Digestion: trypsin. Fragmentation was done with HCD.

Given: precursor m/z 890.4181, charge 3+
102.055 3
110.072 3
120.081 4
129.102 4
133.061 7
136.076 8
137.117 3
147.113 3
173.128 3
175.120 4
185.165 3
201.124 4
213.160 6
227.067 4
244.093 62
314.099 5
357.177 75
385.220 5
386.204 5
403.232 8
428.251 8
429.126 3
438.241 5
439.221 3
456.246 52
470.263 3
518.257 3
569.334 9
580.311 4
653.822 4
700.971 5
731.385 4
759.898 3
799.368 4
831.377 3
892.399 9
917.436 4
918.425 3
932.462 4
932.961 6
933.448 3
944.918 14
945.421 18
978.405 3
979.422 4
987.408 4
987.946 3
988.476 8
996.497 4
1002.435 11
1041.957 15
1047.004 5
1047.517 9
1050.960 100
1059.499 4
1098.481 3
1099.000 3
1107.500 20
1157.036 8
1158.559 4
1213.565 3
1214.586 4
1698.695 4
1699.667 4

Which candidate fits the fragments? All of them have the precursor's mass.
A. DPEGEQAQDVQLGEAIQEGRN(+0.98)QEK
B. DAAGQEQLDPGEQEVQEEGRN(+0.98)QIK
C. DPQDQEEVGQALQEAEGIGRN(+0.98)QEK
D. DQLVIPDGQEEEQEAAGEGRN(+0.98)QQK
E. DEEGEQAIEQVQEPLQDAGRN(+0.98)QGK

Best fit: D
Per candidate, the matched b and y ions number 1 for A, 1 for B, 1 for C, 16 for D and 2 for E.

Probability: 95%
Fragment annotation:
immonium E: 102.055
y1-H2O: 129.102
y1: 147.113
int. LV-CO: 185.165
int. LV: 213.160
b2-NH3: 227.067
b2: 244.093
b3: 357.177
y3-H2O: 385.220
y3-NH3: 386.204
y3: 403.232
a4: 428.251
b4-H2O: 438.241
b4-NH3: 439.221
b4: 456.246
y4: 518.257
b5: 569.334
y6: 731.385
y8: 917.436
y17++: 944.918
y17++ iso1: 945.421
y9: 988.476
y18++: 1002.435
y19-H2O++: 1041.957
y19++: 1050.960
y20-H2O++: 1098.481
y20-NH3++: 1099.000
y20++: 1107.500
y21++: 1157.036
y22++: 1213.565